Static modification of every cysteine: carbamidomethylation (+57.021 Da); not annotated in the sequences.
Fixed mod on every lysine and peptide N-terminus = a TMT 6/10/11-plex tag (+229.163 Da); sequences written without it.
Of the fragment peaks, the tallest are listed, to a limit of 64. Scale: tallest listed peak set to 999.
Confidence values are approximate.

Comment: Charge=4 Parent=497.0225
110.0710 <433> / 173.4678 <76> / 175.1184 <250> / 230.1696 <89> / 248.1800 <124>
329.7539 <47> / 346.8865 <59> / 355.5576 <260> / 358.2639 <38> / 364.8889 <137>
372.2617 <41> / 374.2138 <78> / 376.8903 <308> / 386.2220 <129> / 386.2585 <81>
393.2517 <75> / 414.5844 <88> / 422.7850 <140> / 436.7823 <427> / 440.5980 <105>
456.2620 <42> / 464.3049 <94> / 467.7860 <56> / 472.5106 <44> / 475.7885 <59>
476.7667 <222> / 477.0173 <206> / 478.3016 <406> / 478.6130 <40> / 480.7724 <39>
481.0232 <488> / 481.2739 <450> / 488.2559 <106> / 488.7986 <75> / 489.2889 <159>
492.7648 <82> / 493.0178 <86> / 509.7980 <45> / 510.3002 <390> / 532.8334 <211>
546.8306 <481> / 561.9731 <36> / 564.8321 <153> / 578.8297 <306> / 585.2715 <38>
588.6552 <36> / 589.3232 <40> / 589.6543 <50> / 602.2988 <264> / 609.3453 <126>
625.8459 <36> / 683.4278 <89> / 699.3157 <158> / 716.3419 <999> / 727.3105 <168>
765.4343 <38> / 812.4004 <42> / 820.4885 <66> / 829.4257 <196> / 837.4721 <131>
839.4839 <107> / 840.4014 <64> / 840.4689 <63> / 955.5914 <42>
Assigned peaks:
- 175.1184: y(1)
- 374.2138: y(3)
- 488.2559: y(4)
- 602.2988: y(5)
- 716.3419: y(6)
- 829.4257: y(7)
- 372.2617: b(3) 2+
- 436.7823: b(4) 2+
- 510.3002: b(5) 2+
- 578.8297: b(6) 2+
- 386.2220: b(6) 3+
- 585.2715: y(5)-NH3
- 699.3157: y(6)-NH3
- 812.4004: y(7)-NH3
- 955.5914: b(5)-CH4SO
- 481.0232: parent-CH4SO 4+
- 492.7648: parent-NH3 4+
- 110.0710: immonium H
- 230.1696: whole tag
- 481.2739: parent-CH4SO 4+ iso1
- 493.0178: parent-NH3 4+ iso1
Top hit: KVGEM[+15.9949]HINNNAQR
Conf.: firm, 99%
Elemental formula: C77[13C]8H143N25[15N]2O25S | Monoisotopic mass: 1984.0678 Da | Error: -3.5 ppm | Share of listed intensity explained: 51% | Backbone bonds with an ion: 9 of 12 | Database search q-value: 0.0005 | From protein: Uncharacterized protein (CTHT_0001800, G0RZ59) | Location: 409-421 | Species: Chaetomium thermophilum | Precursor neutral mass: 1984.061 Da | Stretches of unproven order: K1-G3, A11-Q12

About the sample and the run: organism=Thermochaetoides thermophila. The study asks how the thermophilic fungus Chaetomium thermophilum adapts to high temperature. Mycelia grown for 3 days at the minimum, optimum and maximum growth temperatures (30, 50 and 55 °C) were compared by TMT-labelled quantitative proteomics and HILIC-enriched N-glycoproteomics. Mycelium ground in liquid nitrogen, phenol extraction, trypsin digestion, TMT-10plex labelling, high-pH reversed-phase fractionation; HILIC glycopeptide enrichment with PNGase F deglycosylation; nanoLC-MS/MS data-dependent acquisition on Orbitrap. Enzyme used for proteolysis: trypsin. Instrument: Q Exactive Plus (fragmentation by HCD).